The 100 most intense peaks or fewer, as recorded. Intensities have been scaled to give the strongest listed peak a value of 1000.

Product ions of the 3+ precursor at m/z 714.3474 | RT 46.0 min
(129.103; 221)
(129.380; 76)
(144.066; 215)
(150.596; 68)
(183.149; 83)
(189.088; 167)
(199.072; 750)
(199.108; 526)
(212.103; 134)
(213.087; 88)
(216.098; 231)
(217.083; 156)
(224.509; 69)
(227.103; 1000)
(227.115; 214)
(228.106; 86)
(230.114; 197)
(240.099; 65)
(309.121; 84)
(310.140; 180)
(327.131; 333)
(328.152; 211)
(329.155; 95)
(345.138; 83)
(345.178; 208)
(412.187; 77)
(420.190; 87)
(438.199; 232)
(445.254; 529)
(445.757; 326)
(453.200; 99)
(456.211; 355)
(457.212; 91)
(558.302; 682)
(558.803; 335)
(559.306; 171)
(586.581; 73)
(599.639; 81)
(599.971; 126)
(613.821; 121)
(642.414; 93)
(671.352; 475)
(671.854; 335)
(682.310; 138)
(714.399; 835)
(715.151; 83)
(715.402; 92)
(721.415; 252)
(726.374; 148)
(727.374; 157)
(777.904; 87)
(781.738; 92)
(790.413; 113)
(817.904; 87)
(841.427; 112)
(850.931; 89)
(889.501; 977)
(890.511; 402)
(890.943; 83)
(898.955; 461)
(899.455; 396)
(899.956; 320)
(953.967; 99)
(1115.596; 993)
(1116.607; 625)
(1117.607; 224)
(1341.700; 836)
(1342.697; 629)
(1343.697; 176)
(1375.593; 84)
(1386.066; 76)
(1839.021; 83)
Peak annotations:
227.115	y2+ +HA
721.415	y6+
889.501	y8+ +PA
445.254	y8++
1115.596	y10+ +PE
558.302	y10++
1341.700	y12+ +PE
671.352	y12++
898.955	y16++
599.639	y16+++
217.083	b2+ +DT
345.138	b3+ +Q
613.821	y11-H2O++
726.374	y13-H2O++
841.427	y15-H2O++
953.967	y17-H2O++
199.072	b2-H2O+
327.131	b3-H2O+
189.088	a2+
199.108	PE-CO internal
212.103	TQ-H2O internal
227.103	PE internal
230.114	TQ internal
310.140	PET-H2O internal
328.152	PET internal
453.200	PEPE internal
456.211	TQPE internal
682.310	PETQPE internal
228.106	PE internal isotope
329.155	PET internal isotope
445.757	y8++ isotope
457.212	TQPE internal isotope
558.803	y10++ isotope
559.306	y10++ 2nd isotope
599.971	y16+++ isotope
671.854	y12++ isotope
890.511	y8+ isotope
899.455	y16++ isotope
899.956	y16++ 2nd isotope
1116.607	y10+ isotope
1117.607	y10+ 2nd isotope
1342.697	y12+ isotope
1343.697	y12+ 2nd isotope
Assignment: DTQPETQPEPEPAPRLQHA, 90%
Mods: none
Chemical formula: C91H141N27O33
Calculated monoisotopic mass: 2140.0185 Da
Explained intensity: 79%
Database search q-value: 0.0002
Precursor neutral mass: 2140.020 Da

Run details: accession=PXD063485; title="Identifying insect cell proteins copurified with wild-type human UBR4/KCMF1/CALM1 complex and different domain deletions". Sample: Trichoplusia ni. Sample details: strain: High Five cells; material: purified recombinant human UBR4/KCMF1/CALM1 complex with copurified insect proteins; extract: HisTrap affinity and size-exclusion purification. Digestion enzyme: Asp-N. Fragmentation was carried out by HCD, with Orbitrap Exploris 480 as the instrument.